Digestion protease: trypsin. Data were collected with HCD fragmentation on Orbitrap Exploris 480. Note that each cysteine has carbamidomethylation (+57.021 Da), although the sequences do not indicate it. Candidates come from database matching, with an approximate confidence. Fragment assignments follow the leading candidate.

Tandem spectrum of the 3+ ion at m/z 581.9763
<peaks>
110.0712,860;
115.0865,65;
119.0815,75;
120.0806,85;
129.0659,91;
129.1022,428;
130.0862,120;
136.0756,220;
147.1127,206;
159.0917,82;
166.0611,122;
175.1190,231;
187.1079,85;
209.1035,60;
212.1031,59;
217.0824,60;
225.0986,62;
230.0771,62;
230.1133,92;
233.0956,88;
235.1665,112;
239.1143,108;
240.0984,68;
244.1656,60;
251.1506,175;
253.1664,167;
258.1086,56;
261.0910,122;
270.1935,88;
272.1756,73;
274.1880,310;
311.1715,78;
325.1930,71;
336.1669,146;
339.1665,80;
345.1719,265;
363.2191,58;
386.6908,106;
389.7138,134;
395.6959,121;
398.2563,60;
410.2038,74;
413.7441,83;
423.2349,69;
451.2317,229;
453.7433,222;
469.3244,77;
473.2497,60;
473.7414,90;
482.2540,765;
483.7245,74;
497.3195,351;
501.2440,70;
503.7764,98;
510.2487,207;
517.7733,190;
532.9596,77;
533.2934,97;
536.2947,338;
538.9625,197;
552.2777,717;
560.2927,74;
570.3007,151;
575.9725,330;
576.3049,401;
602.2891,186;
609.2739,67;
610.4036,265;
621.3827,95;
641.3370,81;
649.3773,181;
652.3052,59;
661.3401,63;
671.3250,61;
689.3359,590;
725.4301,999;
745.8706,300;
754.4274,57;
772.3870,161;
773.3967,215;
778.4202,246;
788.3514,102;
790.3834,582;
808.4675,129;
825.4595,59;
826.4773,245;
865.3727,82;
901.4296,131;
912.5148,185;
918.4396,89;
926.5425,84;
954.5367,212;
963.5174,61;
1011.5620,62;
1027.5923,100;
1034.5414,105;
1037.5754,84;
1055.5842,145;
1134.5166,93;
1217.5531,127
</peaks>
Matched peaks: 451.23 y3 +FRE | 552.28 y4 +T | 689.34 y5 +H | 345.17 y5^2 | 790.38 y6 +T | 395.70 y6^2 | 918.44 y7 +Q | 510.25 y8^2 +T | 1134.52 y9 +D | 270.19 b2 +LR | 497.32 b4 +QV | 610.40 b5 +I | 725.43 b6 +D | 363.22 b6^2 | 826.48 b7 +T | 413.74 b7^2 | 954.54 b8 +Q | 1055.58 b9 +T | 671.33 y5-H2O | 336.17 y5-H2O^2 | 386.69 y6-H2O^2 | 501.24 y8-H2O^2 | 253.17 b2-NH3 | 808.47 b7-H2O | 1037.58 b9-H2O | 469.32 a4 | 926.54 a8 | 1027.59 a9 | 575.97 p-H2O^3 | 576.30 p-NH3^3 | 212.10 int. TQ-H2O | 217.08 int. DT | 230.11 int. TQ | 239.11 int. TH | 110.07 Imm-H | 120.08 Imm-F
Best candidate: LRQVIDTQTHTFRE - 99%
PTMs: none
Calculated mass: 1742.9064 Da
Matched intensity: 49%
Bond coverage: 9 of 13
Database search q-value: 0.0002
Order not fixed by the main ion series: L1-R2, Q3-V4, F12-E14